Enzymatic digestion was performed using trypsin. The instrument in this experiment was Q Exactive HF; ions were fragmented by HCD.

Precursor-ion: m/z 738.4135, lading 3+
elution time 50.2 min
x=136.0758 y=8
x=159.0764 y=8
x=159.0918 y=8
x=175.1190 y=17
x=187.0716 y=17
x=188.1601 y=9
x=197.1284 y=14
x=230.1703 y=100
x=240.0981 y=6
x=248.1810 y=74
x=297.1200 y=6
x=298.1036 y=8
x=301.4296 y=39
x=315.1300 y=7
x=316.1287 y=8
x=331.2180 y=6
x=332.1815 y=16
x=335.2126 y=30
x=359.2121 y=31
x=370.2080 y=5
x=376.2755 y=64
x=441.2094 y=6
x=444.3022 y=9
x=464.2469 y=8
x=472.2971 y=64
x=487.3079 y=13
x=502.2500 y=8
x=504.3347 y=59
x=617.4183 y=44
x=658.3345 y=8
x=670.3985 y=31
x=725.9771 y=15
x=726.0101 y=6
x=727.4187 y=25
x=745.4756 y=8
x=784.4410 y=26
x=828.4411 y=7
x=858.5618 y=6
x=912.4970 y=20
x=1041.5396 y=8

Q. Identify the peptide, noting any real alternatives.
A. (+229.16)-ELPTGGQEGEQLQLQK(+229.16)
Assignment confidence: confident, 99%
Close rivals: nothing close

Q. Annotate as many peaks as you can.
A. 159.0764 is internal-TG | 187.0716 is internal-EG | 230.1703 is tag ion | 297.1200 is internal-GQE-H2O | 315.1300 is internal-GQE | 331.2180 is a_1 | 359.2121 is b_1 | 370.2080 is internal-QLQ | 376.2755 is y_1 | 441.2094 is internal-PTGGQ | 444.3022 is a_2 | 472.2971 is b_2 | 487.3079 is y_2-NH3 | 504.3347 is y_2 | 617.4183 is y_3 | 670.3985 is b_4 | 727.4187 is b_5 | 745.4756 is y_4 | 784.4410 is b_6 | 858.5618 is y_5 | 912.4970 is b_7 | 1041.5396 is b_8